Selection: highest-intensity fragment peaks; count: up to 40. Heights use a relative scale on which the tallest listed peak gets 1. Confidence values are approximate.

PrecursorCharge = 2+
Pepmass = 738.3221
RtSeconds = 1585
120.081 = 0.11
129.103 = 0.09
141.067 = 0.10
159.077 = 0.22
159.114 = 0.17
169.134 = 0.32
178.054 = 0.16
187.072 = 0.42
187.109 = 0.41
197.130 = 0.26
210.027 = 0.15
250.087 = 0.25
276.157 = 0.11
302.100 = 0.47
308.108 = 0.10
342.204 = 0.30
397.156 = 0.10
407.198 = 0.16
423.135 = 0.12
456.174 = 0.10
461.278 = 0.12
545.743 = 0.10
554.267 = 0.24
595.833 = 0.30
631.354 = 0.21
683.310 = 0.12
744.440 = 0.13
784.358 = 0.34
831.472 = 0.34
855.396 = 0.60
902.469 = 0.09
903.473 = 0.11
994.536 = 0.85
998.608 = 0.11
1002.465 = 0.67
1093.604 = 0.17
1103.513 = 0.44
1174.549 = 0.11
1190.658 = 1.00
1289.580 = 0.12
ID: GEDATFATEFMEK, firm, 99%
PTMs: none | Molecular formula: C64H94N14O24S | Calculated mass: 1474.6286 Da | Error: +0.7 ppm | Explained intensity: 42% | Bonds covered: 10 of 12 | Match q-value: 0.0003 | Peptide ends: one end was not made by the enzyme | Stretches of unproven order: G1-E2, E12-K13
Assignments: 120.081 -> imm. F, 129.103 -> y1-H2O, 159.077 -> a2, 187.072 -> b2, 276.157 -> y2, 302.100 -> b3, 407.198 -> y3, 456.174 -> b5-H2O, 554.267 -> y4, 683.310 -> y5, 784.358 -> y6, 855.396 -> y7, 1002.465 -> y8, 1103.513 -> y9, 1174.549 -> y10, 1289.580 -> y11

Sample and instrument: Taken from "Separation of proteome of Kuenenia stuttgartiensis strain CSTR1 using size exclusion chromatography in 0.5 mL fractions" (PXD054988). Derived from Candidatus Kuenenia stuttgartensis. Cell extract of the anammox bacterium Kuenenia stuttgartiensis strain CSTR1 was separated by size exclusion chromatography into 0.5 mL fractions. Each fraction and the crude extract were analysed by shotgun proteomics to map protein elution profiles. Sample details: run type: fraction series; strain: CSTR1; material: cell extract; extract: size exclusion fraction F4 (0.5 mL); fraction: F4. Enzyme used for proteolysis: trypsin. Spectra were recorded on Orbitrap Fusion using HCD fragmentation.